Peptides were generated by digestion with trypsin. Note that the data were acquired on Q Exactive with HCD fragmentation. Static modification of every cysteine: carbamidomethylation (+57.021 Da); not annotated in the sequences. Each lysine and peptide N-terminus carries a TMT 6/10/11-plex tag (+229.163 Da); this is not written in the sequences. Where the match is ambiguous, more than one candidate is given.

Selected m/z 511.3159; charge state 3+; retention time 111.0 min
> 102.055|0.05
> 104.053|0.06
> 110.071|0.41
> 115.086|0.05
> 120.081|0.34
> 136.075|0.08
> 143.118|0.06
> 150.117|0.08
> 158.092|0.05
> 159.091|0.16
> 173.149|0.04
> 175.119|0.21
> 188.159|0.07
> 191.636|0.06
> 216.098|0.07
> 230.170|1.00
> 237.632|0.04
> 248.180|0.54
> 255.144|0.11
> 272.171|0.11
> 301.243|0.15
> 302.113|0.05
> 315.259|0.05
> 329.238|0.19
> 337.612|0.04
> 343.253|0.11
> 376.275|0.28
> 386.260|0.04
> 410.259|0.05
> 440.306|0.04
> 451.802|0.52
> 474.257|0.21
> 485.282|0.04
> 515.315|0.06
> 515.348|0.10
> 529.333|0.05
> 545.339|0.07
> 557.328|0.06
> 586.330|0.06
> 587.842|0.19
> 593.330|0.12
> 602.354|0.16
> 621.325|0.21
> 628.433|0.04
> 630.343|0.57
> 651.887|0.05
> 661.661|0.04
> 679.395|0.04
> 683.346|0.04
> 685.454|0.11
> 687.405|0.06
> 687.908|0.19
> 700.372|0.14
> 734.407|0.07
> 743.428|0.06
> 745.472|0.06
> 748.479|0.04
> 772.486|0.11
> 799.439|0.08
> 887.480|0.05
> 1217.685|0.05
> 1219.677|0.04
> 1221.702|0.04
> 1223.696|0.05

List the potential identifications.
VWDISGLRK
Posterior probability: 99%
Alternative assignments: -

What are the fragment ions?
159.091: imm(W); 230.170: cleaved tag; 301.243: a1; 329.238: b1; 376.275: y1; 451.802: y6^2+; 515.315: b2; 515.348: y2-17; 602.354: y8^2+; 628.433: y3-17; 630.343: b3; 685.454: y4-17; 743.428: b4; 772.486: y5-17; 887.480: b6
Another precursor seems to contribute: PM(+15.99)FIVNTNVPR (3+), giving 175.119: y1; 272.171: y2; 474.257: b2; 485.282: y4; 586.330: y5; 621.325: b3; 700.372: y6; 734.407: b4; 799.439: y7